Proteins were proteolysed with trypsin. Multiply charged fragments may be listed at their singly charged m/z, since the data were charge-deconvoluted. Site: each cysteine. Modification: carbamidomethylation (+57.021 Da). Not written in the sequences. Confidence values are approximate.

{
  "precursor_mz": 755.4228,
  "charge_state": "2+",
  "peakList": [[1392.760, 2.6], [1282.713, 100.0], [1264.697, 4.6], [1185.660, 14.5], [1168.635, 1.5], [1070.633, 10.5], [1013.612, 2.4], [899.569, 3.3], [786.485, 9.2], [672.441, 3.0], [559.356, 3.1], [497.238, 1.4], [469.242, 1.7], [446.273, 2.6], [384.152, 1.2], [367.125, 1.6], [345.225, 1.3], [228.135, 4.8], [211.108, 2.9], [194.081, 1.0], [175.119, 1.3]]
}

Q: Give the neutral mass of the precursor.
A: 1508.831 Da, calculated as (m/z − 1.00728) × 2.

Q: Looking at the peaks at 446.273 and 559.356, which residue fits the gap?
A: Peak-to-peak difference 113.083; matches leucine or isoleucine (L/I), residue mass 113.084.

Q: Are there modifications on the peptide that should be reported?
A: Yes. Modification list: deamidation on N4.

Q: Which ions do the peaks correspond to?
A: y1 175.119 | b2-NH3 211.108 | b2 228.135 | y3 345.225 | int. PN[Deamidated]GN 384.152 | y4 446.273 | a5 469.242 | b5 497.238 | y5 559.356 | y6 672.441 | y7 786.485 | y8 899.569 | y9 1013.612 | y10 1070.633 | y11-NH3 1168.635 | y11 1185.660 | y12-H2O 1264.697 | y12 1282.713 | y13-H2O 1392.760

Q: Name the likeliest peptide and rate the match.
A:
1. VQPN[Deamidated]GNINLLTGIR (confidence 99%)

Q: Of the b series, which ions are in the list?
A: b2 and b5.

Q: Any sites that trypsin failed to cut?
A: None present.